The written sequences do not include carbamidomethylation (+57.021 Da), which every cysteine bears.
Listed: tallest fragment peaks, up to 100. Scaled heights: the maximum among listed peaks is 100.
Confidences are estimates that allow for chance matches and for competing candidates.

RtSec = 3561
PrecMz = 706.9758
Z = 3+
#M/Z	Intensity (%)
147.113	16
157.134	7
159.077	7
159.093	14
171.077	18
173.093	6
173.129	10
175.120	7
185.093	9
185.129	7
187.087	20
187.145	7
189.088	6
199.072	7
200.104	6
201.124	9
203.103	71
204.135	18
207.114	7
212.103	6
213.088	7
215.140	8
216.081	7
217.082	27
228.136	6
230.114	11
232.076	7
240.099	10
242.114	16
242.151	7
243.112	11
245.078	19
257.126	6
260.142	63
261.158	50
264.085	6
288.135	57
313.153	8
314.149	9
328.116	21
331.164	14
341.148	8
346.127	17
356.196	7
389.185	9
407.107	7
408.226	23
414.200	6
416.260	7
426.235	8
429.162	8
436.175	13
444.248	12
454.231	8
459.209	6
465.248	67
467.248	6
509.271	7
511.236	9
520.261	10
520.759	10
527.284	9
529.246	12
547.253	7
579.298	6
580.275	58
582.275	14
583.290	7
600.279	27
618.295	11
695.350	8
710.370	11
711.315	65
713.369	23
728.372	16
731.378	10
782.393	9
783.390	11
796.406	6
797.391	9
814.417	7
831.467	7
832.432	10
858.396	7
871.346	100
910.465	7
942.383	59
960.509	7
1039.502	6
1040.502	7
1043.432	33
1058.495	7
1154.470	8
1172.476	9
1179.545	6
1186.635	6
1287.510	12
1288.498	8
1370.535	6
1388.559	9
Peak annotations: y(1) 147.113, y(2) 204.135, y(3) 261.158, y(4) 408.226, y(5) 465.248, y(6) 580.275, y(7) 711.315, y(8) 871.346, y(8)(2+) 436.175, y(9) 942.383, y(10) 1043.432, y(11) 1172.476, y(12) 1287.510, y(13) 1388.559, b(2) 288.135, b(3) 389.185, b(5) 547.253, b(6) 618.295, b(7) 731.378, y(11)-H2O 1154.470, y(13)-H2O 1370.535, b(5)-H2O 529.246, b(6)-H2O 600.279, b(7)-H2O 713.369, b(8)-H2O 814.417, a(2) 260.142, int AL-CO 157.134, int SA 159.077, int TS-H2O 171.077, int TA 173.093, int AL 185.129, int LT-CO 187.145, int TS 189.088, int TD-H2O 199.072, int SAA-H2O 212.103, int LT 215.140, int TD 217.082, int SAA 230.114, int AC 232.076, int DE 245.078, int TDE-H2O 328.116, int TSAA 331.164, int TDE 346.127, int CMD 407.107, int LTDE 459.209, imm W 159.093
Proposed peptide: TWTSAALTDETACMDGFGGK
How sure: near certain, 99%
Mods: only the fixed ones
Elemental formula: C89H135N23O33S2
Calculated monoisotopic mass: 2117.9034 Da
Precursor mass error: +1.0 ppm
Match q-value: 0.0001
Source protein: Pectinesterase inhibitor 7 (PMEI7, Q9SB37)
Residues: 147-166

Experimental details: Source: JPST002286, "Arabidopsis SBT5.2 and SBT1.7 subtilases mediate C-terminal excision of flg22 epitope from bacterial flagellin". Sample conditions: organism: Arabidopsis thaliana; strain: Columbia; material: submerged culture medium; genotype: wild type; medium: B5 liquid medium with 1% sucrose; extract: Lys-C/trypsin digest. Enzymatic digestion was performed using trypsin. How were the spectra acquired? On Q Exactive, using HCD.